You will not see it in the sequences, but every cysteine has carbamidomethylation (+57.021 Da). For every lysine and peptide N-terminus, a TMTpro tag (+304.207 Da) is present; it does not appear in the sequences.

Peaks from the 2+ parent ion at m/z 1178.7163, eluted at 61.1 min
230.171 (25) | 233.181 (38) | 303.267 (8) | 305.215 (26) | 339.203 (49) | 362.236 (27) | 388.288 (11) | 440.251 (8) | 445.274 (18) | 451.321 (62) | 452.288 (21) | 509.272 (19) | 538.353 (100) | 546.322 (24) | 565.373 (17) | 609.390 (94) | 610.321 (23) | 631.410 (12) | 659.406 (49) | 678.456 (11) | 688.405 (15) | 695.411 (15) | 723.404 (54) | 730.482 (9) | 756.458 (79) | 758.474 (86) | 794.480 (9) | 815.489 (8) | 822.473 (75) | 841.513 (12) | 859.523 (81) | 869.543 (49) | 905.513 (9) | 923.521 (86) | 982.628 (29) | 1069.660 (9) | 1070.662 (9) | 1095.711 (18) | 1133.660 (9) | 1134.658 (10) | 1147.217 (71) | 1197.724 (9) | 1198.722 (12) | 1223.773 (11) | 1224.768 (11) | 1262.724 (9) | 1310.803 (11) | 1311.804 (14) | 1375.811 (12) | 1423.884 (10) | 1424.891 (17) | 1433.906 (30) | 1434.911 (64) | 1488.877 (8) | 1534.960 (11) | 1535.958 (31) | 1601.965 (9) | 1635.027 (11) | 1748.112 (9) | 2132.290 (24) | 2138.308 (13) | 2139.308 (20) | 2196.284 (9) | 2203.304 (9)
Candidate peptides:
- GM(+15.99)TLVTPLQLLLFASK, probability 99%
PTMs: oxidation on M2
Elemental formula: C97[13C]14H188N20[15N]4O28S
Monoisotopic mass: 2355.4097 Da
Error: +3.6 ppm
Matched intensity: 75%
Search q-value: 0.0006
Organism: Homo sapiens
Peak assignments:
- cleaved tag, 305.215
- PLQ internal, 339.203
- b_1, 362.236
- TPLQ internal, 440.251
- b_2-CH4SO, 445.274
- y_1, 451.321
- PLQL internal, 452.288
- b_2, 509.272
- y_2, 538.353
- b_3-CH4SO, 546.322
- PLQLL internal, 565.373
- y_3, 609.390
- b_3, 610.321
- b_4-CH4SO, 659.406
- PLQLLL internal, 678.456
- a_4, 695.411
- b_4, 723.404
- y_4, 756.458
- b_5-CH4SO, 758.474
- a_5, 794.480
- b_5, 822.473
- b_6-CH4SO, 859.523
- y_5, 869.543
- b_6-H2O, 905.513
- b_6, 923.521
- y_6, 982.628
- b_8-CH4SO, 1069.660
- b_8-CH4SO 13C, 1070.662
- y_7, 1095.711
- b_8, 1133.660
- b_8 13C, 1134.658
- b_9-CH4SO, 1197.724
- b_9-CH4SO 13C, 1198.722
- y_8, 1223.773
- y_8 13C, 1224.768
- b_10-CH4SO, 1310.803
- b_10-CH4SO 13C, 1311.804
- b_11-CH4SO, 1423.884
- b_11-CH4SO 13C, 1424.891
- y_10, 1433.906
- y_11, 1534.960

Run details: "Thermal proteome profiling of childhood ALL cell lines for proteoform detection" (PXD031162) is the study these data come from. Origin (species): Homo sapiens. Sample details: material: cells; health: childhood B cell precursor acute lymphoblastic leukemia; extract: soluble protein after heat treatment; fraction: 56. Cleavage enzyme: trypsin. Spectra were acquired by HCD fragmentation; the instrument was Q Exactive HF.